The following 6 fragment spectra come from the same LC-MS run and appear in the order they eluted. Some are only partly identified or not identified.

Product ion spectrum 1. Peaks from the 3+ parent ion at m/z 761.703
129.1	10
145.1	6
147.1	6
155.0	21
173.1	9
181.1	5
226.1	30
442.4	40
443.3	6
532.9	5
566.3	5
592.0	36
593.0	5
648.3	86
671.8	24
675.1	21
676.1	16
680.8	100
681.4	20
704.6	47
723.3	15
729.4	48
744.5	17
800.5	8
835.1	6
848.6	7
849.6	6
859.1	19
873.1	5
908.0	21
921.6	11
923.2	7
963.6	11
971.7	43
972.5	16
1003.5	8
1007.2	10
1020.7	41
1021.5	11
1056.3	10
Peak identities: y1-H2O = 129.1, a2 = 145.1, y1 = 147.1, b2-H2O = 155.0, b2 = 173.1, b3-H2O = 226.1, y4 = 442.4, y4 iso1 = 443.3, y10^2 = 592.0, y16^3 or y17-H3PO4^3 = 648.3, y17^3 or b19-H3PO4^3 = 680.8, b7-NH3 = 681.4, y18^3 = 704.6, precursor-H3PO4^3 = 729.4, y13-H3PO4^2 = 744.5, y15-H3PO4^2 = 859.1, y15^2 = 908.0, b16^2 = 921.6, y16-H3PO4^2 = 923.2, y17-H3PO4^2 or y16^2 = 971.7, b10-H3PO4 = 1003.5, y18-H3PO4^2 = 1007.2, y17^2 = 1020.7, y18^2 = 1056.3
Rank 1: ATAPQTQHVS(ph)PMRQVEPPTK
Probability: 90%
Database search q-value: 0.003 | Organism: Mus musculus

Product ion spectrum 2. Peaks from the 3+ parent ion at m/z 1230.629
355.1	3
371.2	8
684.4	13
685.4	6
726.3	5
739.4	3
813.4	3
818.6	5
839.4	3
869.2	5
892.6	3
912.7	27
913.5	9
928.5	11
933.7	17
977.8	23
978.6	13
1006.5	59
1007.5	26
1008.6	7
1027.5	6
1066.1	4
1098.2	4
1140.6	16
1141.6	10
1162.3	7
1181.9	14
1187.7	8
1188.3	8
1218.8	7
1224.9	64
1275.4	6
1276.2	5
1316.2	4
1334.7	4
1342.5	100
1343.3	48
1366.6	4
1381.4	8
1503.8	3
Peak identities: b3 = 371.2, b6 = 684.4, b6 iso1 = 685.4, y7 = 739.4, b7 = 813.4, b15^2 = 869.2, y18^2 = 912.7, b8 = 928.5, b16^2 = 933.7, y10 = 1006.5, y10 iso1 = 1007.5, b9 = 1027.5, b19^2 = 1066.1, y21^2 = 1098.2, b10 = 1140.6, b10 iso1 = 1141.6, y22^2 = 1162.3, b33^3 = 1181.9, y12 = 1218.8, y24^2 = 1275.4, b24^2 = 1342.5, b12 = 1366.6, y26^2 = 1381.4
Rank 1: RVDVVDEDVLPEKNQEPPALARPDPGLSSSTTEK selected as M+1
Probability: 40%

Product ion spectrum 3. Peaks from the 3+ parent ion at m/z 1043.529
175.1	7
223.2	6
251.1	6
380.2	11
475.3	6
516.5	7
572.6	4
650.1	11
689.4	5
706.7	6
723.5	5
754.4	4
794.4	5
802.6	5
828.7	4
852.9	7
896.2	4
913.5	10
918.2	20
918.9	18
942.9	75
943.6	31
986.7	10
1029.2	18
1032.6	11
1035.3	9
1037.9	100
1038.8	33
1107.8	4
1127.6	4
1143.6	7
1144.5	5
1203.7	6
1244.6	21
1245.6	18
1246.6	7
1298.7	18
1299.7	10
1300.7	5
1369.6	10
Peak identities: y1 = 175.1, b8^2 = 516.5, b11^2 = 650.1, y6 = 723.5, b14^2 = 828.7, y24^3 = 918.2, b16^2 = 942.9, b18-H2O^2 = 1032.6, y10 = 1143.6, y11 = 1244.6, y11 iso1 = 1245.6, b11 = 1298.7, b11 iso1 = 1299.7
Rank 1: NFDRENVRIPGMLIIDTPGHESFSNLR selected as M+1
Probability: 35%

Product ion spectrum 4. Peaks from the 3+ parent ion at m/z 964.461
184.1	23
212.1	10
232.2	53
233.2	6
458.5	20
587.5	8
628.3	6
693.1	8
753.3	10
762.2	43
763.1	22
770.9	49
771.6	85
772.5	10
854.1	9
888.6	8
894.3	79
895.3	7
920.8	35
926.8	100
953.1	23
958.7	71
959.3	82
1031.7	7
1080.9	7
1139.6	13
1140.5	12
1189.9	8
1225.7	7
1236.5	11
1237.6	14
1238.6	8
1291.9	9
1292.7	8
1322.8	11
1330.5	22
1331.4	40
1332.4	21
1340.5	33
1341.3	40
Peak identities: a2 = 184.1, b2 = 212.1, y2 = 232.2, y8^2 = 458.5, y14^2 = 770.9, b9 = 959.3, y19^2 = 1080.9, y21^2 = 1189.9, y23^2 = 1291.9, b24^2 = 1330.5, y24^2 = 1340.5
Rank 1: NPPGFAFVEFEDPRDAADAVRELDGR selected as M+1
Probability: 25%

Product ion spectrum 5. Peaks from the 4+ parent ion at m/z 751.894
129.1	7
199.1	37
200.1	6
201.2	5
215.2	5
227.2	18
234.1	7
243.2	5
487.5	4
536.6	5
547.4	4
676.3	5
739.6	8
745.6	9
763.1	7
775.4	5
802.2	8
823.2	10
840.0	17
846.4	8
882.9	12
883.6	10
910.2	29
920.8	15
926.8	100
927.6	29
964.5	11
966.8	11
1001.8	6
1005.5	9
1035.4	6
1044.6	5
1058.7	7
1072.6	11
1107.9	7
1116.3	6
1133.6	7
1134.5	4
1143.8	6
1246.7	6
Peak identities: y1-H2O = 129.1, a2 = 199.1, b2 = 227.2, y2 = 234.1, b8^2 = 487.5, y5 = 547.4, y6 = 676.3, y13^2 = 745.6, y7 = 775.4, y14^2 = 802.2, y23^3 = 882.9, y16^2 = 910.2, y24-H2O^3 or y24-NH3^3 = 920.8, y24^3 = 926.8, y25^3 = 964.5, y17^2 = 966.8, y9 = 1005.5, a9 = 1044.6, b9 = 1072.6, y10 = 1133.6, y10 iso1 = 1134.5, y11 = 1246.7
Rank 1: LIMSERDQVISELDKLQTEVELAESK selected as M+1
Probability: 98%
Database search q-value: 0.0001 | Organism: Mus musculus

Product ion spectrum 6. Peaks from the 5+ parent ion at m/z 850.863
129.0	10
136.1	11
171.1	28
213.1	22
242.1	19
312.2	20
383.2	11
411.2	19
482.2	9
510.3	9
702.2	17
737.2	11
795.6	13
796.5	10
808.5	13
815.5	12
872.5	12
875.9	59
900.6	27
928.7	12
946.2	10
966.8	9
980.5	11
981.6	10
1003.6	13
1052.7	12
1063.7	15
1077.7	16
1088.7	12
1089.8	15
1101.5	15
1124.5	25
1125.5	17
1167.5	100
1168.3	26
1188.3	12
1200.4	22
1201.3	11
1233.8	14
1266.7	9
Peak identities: y1-H2O = 129.0, immonium Y = 136.1, b2 = 171.1, b3 = 242.1, y8 = 702.2, y16^2 = 795.6, b17^2 = 900.6, y12 = 1124.5, y12 iso1 = 1125.5
Rank 1: VAAPDVVVPTLDTVRHEALLYTWLAEHKPLVLCGPPGSGK selected as M+1
Probability: 60%

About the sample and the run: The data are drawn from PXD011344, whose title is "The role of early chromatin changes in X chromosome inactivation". Species of origin: Mus musculus. The sample: strain: TX1072 female embryonic stem cell line or derived clone; material: embryonic stem cell nuclear extract; extract: anti-FLAG immunoprecipitation, on-bead digest. Cleavage enzyme: trypsin. These are HCD spectra acquired on Orbitrap Fusion. Low-resolution MS/MS; allow 0.5 m/z on fragment masses.